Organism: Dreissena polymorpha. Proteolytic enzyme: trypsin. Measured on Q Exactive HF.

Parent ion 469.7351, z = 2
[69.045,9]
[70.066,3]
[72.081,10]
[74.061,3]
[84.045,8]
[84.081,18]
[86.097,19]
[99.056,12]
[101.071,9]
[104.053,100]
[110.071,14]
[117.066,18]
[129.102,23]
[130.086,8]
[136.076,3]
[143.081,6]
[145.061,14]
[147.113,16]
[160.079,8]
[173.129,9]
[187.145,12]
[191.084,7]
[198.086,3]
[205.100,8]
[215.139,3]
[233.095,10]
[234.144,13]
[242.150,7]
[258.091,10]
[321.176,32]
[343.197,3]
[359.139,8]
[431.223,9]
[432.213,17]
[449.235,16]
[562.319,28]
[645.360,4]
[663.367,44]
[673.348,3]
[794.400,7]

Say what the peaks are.
imm T 74.061; imm Q-NH3 84.045; imm K-NH3 84.081; imm L/I 86.097; imm Q 101.071; imm M 104.053; a2 117.066; y1-H2O 129.102; y1-NH3 130.086; b2 145.061; y1 147.113; internal-TL-CO 187.145; internal-MT-CO 205.100; internal-TL 215.139; internal-MT 233.095; y2 234.144; internal-LQ 242.150; b3-H2O 258.091; y3 321.176; internal-TLQ 343.197; b4-H2O 359.139; y4-H2O 431.223; y4-NH3 432.213; y4 449.235; y5 562.319; y6-H2O 645.360; y6 663.367; y7 794.400

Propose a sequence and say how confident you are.
GSMTLQSSK
Confidence: very strong, 99%

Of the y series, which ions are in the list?
y1, y2, y3, y4, y5, y6 and y7.

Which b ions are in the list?
b2.

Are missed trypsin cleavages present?
There are none.

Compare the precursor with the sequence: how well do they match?
Expected m/z 469.7342; deviation +1.9 ppm.